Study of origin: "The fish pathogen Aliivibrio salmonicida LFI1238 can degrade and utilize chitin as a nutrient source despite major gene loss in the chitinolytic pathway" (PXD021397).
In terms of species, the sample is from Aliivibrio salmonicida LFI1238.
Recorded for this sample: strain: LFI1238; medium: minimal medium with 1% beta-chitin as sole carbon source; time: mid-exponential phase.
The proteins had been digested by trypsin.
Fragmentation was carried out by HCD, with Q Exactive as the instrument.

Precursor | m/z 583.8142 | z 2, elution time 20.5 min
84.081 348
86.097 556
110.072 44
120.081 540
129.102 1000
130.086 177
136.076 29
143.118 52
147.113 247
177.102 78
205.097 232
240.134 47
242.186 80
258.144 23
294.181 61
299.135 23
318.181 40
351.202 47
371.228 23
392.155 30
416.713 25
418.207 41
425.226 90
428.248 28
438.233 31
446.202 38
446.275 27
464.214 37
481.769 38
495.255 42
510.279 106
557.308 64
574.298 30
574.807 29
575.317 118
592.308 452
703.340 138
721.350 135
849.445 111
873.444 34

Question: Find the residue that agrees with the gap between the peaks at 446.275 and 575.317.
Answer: The observed gap, 129.042, agrees with the residue mass of glutamate (E), 129.043.

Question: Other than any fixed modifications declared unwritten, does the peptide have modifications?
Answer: None to report.

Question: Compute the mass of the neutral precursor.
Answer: Applying (m/z − 1.00728) × 2 yields 1165.614 Da.

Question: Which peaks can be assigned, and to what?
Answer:
  84.08 K-NH3 immonium
  86.10 L/I immonium
  120.08 F immonium
  129.10 y1-H2O
  130.09 y1-NH3
  147.11 y1
  177.10 a2
  205.10 b2
  240.13 int KE-H2O
  242.19 int LK
  258.14 int KE
  294.18 y2
  299.14 int PGSG
  318.18 b3
  351.20 y3
  371.23 int LKE
  416.71 y8-NH3++
  425.23 y8++
  428.25 int GLKE
  438.23 y4
  446.20 int PGSGF
  446.28 b4
  481.77 y9++
  495.26 y5
  510.28 y10++
  557.31 b5-H2O
  574.30 y6-H2O
  574.81 parent-H2O++
  575.32 b5
  592.31 y6
  703.34 y7-H2O
  721.35 y7
  849.45 y8
  873.44 b9

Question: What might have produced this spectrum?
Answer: FGLKEPGSGFK (confident, 99%)

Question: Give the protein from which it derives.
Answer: Glucose-6-phosphate 1-dehydrogenase (zwf, B6ERV7), residues 388 to 398.

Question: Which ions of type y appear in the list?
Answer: y1, y2, y3, y4, y5, y6, y7, y8, y9 and y10.

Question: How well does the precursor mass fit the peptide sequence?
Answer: Compared with the calculated m/z (583.8139), the error amounts to +0.6 ppm.

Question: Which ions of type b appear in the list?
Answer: b2, b3, b4, b5 and b9.